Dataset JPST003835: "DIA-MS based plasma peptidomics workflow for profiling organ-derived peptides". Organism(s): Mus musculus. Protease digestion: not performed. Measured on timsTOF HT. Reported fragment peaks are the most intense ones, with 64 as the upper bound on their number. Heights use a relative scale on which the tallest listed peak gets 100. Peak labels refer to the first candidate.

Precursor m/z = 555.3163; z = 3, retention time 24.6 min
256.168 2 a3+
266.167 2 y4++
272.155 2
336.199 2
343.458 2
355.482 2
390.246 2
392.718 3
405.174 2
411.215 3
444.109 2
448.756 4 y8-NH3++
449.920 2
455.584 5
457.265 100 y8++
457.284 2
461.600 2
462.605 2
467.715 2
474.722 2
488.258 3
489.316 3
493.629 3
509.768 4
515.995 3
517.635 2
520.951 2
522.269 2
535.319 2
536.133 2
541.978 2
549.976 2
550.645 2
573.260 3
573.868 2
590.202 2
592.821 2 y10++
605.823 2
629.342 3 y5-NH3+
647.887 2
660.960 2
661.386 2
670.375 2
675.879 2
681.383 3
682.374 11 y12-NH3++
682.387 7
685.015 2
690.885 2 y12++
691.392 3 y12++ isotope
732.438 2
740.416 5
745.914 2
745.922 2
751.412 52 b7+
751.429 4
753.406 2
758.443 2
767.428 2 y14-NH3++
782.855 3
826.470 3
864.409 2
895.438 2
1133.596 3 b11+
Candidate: [Acetyl]-AGLPVRDPAVDRSLR - weak, 60%
Observed mass: 1662.927 Da